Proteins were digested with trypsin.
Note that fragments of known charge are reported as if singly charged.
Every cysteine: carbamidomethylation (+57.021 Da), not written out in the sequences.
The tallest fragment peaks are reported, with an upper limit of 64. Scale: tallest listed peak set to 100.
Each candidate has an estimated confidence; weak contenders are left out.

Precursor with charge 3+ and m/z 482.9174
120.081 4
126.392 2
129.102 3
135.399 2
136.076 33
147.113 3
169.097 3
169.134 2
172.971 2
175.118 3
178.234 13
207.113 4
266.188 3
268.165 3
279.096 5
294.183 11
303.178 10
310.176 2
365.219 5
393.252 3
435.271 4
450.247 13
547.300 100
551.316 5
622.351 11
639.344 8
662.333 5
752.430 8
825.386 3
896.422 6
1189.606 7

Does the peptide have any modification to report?
No, none to report.

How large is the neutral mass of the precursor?
(m/z − 1.00728) × 3 = 1445.730 Da.

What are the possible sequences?
VSAPPVAYDPFAGR (firm)

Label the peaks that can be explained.
175.118 y1, 303.178 y3, 450.247 y4, 547.300 y5, 662.333 y6, 825.386 y7, 896.422 y8, 1189.606 y11, 551.316 b6, 622.351 b7, 169.097 b2-H2O, 268.165 internal PVA, 279.096 internal YD, 294.183 internal PPV, 365.219 internal APPV, 120.081 Imm-F, 136.076 Imm-Y

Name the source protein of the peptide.
Epidermal growth factor receptor substrate 15-like 1 (LOC113501223, A0A7E5WBN4, Trichoplusia ni), residues 803 to 816.

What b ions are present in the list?
b6 and b7.

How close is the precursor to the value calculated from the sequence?
theoretical_mz=482.9174; error=0.0 ppm.

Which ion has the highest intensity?
The peak at m/z 547.300 is the ion y5, which here means the last 5 residues (PFAGR), charge 1+.